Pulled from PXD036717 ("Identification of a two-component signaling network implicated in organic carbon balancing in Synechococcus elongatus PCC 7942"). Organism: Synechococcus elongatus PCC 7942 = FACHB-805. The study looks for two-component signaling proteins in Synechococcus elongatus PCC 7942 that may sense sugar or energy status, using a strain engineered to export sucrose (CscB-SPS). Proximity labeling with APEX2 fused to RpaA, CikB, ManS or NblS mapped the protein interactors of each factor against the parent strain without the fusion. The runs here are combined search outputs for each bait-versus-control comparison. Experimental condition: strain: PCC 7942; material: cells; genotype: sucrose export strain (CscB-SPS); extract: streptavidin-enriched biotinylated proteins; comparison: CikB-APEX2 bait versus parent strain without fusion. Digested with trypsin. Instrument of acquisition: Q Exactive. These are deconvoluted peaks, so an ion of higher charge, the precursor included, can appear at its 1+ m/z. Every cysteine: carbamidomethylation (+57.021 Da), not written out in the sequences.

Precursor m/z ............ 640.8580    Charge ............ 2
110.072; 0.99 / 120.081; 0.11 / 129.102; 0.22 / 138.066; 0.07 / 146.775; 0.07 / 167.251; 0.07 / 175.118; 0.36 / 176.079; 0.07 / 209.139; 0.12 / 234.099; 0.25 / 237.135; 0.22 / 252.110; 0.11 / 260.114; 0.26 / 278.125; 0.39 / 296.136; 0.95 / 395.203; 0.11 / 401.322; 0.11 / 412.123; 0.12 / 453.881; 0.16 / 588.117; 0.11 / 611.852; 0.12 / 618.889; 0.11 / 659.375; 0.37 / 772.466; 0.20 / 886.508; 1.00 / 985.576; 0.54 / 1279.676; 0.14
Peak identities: 175.118: y1 +R, 659.375: y7, 772.466: y8 +I, 886.508: y9 +N, 985.576: y10 +V, 296.136: b3 +GTH, 395.203: b4 +V, 278.125: b3-H2O, 209.139: internal HV-CO, 237.135: internal HV, 110.072: H immonium
Peptide call: GTHVNISGAGIVR
How sure: 90%
Calculated monoisotopic mass: 1279.6997 Da
Error: +1.4 ppm
Bond coverage: 5 of 12
Protein: Iron deficiency-induced protein A (idiA, Q31L64)
Residues: 269-281
Organism: Synechococcus elongatus
Observed mass: 1279.701 Da